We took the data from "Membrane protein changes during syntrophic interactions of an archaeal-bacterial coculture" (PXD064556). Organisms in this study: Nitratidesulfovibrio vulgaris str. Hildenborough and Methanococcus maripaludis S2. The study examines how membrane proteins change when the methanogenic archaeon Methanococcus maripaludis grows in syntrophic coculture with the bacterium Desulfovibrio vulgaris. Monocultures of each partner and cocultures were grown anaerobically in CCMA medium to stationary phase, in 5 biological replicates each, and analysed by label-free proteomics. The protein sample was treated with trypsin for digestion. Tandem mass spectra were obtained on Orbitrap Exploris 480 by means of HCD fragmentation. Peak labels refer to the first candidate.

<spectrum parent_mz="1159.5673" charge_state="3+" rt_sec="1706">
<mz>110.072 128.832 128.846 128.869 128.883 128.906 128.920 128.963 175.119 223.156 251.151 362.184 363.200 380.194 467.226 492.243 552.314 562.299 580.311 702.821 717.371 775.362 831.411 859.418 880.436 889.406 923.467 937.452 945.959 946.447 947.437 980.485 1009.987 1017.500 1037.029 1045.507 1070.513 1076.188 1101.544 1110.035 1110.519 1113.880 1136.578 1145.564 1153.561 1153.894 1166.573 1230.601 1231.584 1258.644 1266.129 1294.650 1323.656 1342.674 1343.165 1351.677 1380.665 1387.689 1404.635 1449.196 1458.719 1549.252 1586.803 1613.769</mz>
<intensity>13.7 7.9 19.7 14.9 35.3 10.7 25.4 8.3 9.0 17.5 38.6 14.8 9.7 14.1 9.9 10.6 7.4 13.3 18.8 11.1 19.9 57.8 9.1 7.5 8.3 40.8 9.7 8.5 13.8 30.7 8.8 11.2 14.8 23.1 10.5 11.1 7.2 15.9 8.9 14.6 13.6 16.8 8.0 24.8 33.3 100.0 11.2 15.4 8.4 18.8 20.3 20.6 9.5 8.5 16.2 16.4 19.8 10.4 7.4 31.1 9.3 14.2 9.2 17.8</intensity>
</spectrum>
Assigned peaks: 175.119 (y1 +R) | 363.200 (y3 +TS) | 492.243 (y4 +E) | 775.362 (y7 +PGE) | 889.406 (y8 +N) | 1017.500 (y9 +K) | 1145.564 (y10 +Q) | 1258.644 (y11 +L) | 1387.689 (y12 +E) | 1458.719 (y13 +A) | 1586.803 (y14 +Q) | 859.418 (y15++ +M) | 923.467 (y16++ +K) | 980.485 (y17++ +N) | 1037.029 (y18++ +L) | 1136.578 (y20++ +AQ) | 1266.129 (y22++ +MQ) | 1323.656 (y23++ +D) | 1380.665 (y24++ +N) | 1449.196 (y25++ +H) | 1549.252 (y27++ +SL) | 1613.769 (y28++ +E) | 1076.188 (y28+++) | 1113.880 (y29+++ +L) | 251.151 (b2 +HL) | 380.194 (b3 +E) | 467.226 (b4 +S) | 580.311 (b5 +L) | 717.371 (b6 +H) | 831.411 (b7 +N) | 946.447 (b8 +D) | 1404.635 (b12) | 702.821 (b12++) | 880.436 (b15++ +LNK) | 945.959 (b16++ +M) | 1009.987 (b17++ +Q) | 1045.507 (b18++ +A) | 1110.035 (b19++ +E) | 1166.573 (b20++ +L) | 1230.601 (b21++ +Q) | 1294.650 (b22++ +K) | 1351.677 (b23++ +N) | 362.184 (b3-H2O) | 562.299 (b5-H2O) | 937.452 (b16-NH3++) | 1342.674 (b23-H2O++) | 1343.165 (b23-NH3++) | 223.156 (a2) | 552.314 (a5) | 1153.561 (prec-H2O+++) | 1153.894 (prec-NH3+++) | 110.072 (H immonium)
Best hit: HLESLHNDMQAQLNKMQAELQKNPGEETSR - 0.99
PTMs: none; Formula: C143H234N46O51S2; Mass error: +6.6 ppm; Bonds covered: 24 of 29; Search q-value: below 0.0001; Source protein: Lipoprotein, putative (DVU_1537, Q72BU7); Position in protein: 50-79; Species: Nitratidesulfovibrio vulgaris; Observed mass: 3475.680 Da